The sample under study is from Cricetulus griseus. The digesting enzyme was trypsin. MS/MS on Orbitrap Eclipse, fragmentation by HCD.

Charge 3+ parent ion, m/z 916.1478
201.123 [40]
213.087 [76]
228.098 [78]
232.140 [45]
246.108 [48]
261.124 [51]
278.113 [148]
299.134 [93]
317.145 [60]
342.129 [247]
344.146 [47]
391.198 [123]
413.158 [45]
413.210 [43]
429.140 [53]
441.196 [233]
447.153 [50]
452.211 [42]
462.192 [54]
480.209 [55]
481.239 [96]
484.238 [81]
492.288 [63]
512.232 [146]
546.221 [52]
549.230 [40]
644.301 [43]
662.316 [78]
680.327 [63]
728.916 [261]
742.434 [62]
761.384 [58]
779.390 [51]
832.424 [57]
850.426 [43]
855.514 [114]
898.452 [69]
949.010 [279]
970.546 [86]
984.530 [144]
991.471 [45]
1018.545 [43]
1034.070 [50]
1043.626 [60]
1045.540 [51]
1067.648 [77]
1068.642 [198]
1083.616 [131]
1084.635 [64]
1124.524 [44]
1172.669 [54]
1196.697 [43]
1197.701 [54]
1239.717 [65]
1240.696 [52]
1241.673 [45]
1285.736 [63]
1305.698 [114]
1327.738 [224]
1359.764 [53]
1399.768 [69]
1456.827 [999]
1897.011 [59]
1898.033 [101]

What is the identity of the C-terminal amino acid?
R = arginine.

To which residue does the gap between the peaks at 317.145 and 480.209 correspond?
For a gap of 163.064, the match is tyrosine (Y), with residue mass 163.063.

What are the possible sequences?
SGTAYSLVAPDEVPYLLDLHLFLGR
Est. probability: 0.99

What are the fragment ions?
int. SL (201.123), int. PD (213.087), b3-H2O (228.098), y2 (232.140), b3 (246.108), int. PY (261.124), b4-H2O (299.134), b4 (317.145), int. PDE (342.129), int. DEV (344.146), int. PDEV (441.196), a5 (452.211), b5-H2O (462.192), b5 (480.209), y4 (492.288), b6-H2O (549.230), b7-H2O (662.316), b7 (680.327), y12^2 (728.916), y6 (742.434), b8-H2O (761.384), b8 (779.390), b9-H2O (832.424), b9 (850.426), y7 (855.514), y16^2 (949.010), y8 (970.546), y17^2 (984.530), y18^2 (1034.070), y9 (1083.616), y10 (1196.697), y10 M+1 (1197.701), y11 (1359.764), y12 (1456.827), y16 (1897.011)